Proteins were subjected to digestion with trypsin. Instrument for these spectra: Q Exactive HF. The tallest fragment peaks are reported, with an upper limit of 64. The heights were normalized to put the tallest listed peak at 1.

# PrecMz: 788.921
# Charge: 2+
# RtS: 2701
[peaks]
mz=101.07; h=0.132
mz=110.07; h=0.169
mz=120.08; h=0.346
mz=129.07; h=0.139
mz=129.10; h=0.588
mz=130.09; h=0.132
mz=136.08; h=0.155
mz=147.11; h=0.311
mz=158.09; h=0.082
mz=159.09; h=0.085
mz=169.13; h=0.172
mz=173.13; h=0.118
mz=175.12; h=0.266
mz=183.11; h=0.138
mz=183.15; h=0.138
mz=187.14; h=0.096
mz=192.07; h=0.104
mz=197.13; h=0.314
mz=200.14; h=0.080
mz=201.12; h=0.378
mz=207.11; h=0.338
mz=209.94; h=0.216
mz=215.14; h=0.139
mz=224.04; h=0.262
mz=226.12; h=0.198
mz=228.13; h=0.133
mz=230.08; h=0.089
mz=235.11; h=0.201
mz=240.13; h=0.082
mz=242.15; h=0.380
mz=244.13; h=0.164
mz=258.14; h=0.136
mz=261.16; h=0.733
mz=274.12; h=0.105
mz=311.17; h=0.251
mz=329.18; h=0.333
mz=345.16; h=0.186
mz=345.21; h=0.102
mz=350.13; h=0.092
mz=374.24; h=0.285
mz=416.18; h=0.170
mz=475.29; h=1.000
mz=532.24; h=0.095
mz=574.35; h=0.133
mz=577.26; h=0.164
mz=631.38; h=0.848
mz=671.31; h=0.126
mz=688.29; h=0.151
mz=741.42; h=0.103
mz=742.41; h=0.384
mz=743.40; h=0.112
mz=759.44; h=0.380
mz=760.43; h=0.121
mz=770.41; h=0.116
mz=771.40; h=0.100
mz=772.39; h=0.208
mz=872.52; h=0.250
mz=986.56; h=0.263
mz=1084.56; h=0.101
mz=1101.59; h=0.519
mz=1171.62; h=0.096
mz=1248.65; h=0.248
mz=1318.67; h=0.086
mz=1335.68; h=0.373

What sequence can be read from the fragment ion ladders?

The precursor appears at m/z 788.921 with charge 2+; its neutral mass is 1575.827 Da.

y-ion series, C-terminus onward, starting at 19.018 (water plus a proton):
y1 147.11: +128.09 = K
y2 261.16: +114.05 = N
y3 374.24: +113.08 = L/I
y4 475.29: +101.05 = T
y5 574.35: +99.06 = V
y6 631.38: +57.03 = G
y7 759.44: +128.06 = Q
y8 872.52: +113.08 = L/I
y9 986.56: +114.04 = N
y10 1101.59: +115.03 = D
y11 1248.65: +147.06 = F
y12 1335.68: +87.03 = S
Last y ion to MH+: 241.15 = perhaps L/I + Q (order unknown)

In the b series, reading runs from the N-terminus and begins at a proton (1.007):
b ion 129.07: +128.06 = perhaps Q, or A + G (order unknown)
b ion 242.15: +113.08 = L/I
b ion 329.18: +87.03 = S

Reading, N- to C-terminus: [128.06]LSFDNLQGVTLNK (unresolved stretches are given as masses). L = Leu or Ile.

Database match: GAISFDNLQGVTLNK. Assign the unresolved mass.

GA weighs 128.059, for the gap of 128.06.
Peptide mass: 1575.826 Da (calculated).

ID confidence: firm
Ion assignments: a2 = 101.07; immonium F = 120.08; b2 = 129.07; y1-H2O = 129.10; y1-NH3 = 130.09; y1 = 147.11; int IS-CO = 173.13; int IS-H2O = 183.11; int TL-CO = 187.14; int TL-H2O = 197.13; int NL-CO = 200.14; int IS = 201.12; int SF-CO = 207.11; int TL = 215.14; int NL = 228.13; int DN = 230.08; int SF = 235.11; int GVT-H2O = 240.13; b3 = 242.15; y2-NH3 = 244.13; int GVT = 258.14; y2 = 261.16; b4-H2O = 311.17; b4 = 329.18; int SFD = 350.13; y3 = 374.24; y4 = 475.29; y5 = 574.35; y6 = 631.38; b7-NH3 = 688.29; y7-H2O = 741.42; y7-NH3 = 742.41; y7 = 759.44; y8 = 872.52; y9 = 986.56; y10 = 1101.59; y11 = 1248.65; y12-NH3 = 1318.67; y12 = 1335.68